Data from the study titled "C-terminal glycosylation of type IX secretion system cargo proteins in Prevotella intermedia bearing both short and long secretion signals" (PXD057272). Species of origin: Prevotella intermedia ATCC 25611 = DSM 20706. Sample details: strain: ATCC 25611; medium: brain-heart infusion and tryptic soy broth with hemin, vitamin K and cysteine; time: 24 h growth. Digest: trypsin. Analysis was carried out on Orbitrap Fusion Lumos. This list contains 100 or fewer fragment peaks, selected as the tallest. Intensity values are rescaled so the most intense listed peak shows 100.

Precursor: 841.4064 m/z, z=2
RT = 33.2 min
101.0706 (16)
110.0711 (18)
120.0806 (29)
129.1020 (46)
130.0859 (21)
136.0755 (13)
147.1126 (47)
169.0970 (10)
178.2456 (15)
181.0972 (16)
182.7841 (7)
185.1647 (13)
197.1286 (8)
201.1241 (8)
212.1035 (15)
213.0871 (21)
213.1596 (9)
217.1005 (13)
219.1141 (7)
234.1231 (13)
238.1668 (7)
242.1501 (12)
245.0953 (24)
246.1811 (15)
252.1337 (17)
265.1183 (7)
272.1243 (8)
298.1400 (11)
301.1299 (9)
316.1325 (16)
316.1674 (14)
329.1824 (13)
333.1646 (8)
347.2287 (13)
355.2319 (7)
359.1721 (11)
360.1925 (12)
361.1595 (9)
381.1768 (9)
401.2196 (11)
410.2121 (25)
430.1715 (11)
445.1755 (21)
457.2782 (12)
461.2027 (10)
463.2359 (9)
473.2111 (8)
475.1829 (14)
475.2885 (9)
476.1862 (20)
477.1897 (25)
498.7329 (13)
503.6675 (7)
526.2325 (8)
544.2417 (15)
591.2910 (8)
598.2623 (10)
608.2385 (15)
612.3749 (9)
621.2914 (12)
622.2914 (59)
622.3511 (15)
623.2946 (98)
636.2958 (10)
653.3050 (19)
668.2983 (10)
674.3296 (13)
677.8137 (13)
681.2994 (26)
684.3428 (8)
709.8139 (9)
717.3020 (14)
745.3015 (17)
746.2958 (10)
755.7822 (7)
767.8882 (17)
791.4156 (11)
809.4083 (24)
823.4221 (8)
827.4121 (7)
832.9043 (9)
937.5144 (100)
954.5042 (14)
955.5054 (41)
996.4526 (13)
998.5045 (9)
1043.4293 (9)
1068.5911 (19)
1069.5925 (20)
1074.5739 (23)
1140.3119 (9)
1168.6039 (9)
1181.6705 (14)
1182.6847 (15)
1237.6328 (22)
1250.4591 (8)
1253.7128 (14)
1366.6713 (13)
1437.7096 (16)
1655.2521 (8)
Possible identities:
  M[Oxidation]PAEYHPAFFQTVK (prob. 0.99)
PTMs: oxidation on M1 | Molecular formula: C79H112N18O21S | Theoretical neutral mass: 1680.7970 Da | Precursor error: +0.7 ppm | Intensity explained: 49% | Bonds covered: 11 of 13 | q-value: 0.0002 | Termini: one end was not made by the enzyme | Order taken from the database: P7-F9
Fragment assignments:
101.0706  immonium Q
110.0711  immonium H
120.0806  immonium F
129.1020  y1-H2O
130.0859  y1-NH3
136.0755  immonium Y
147.1126  y1
181.0972  b2-CH4SO
217.1005  a2
245.0953  b2
246.1811  y2
252.1337  b3-CH4SO
298.1400  internal-PAE
316.1325  b3
316.1674  internal-PAF
329.1824  internal-QTV
347.2287  y3
381.1768  b4-CH4SO
430.1715  internal-EYH
445.1755  b4
457.2782  y4-H2O
461.2027  internal-PAEY
463.2359  internal-PAFF
475.2885  y4
544.2417  b5-CH4SO
591.2910  internal-PAFFQ
598.2623  internal-PAEYH
608.2385  b5
622.3511  y5
668.2983  b11²⁺
681.2994  b6-CH4SO
709.8139  b12-H2O²⁺
717.3020  a6
745.3015  b6
767.8882  y13²⁺
809.4083  precursor-CH4SO²⁺
937.5144  y8
996.4526  b9-CH4SO
1074.5739  y9
1237.6328  y10
1366.6713  y11
1437.7096  y12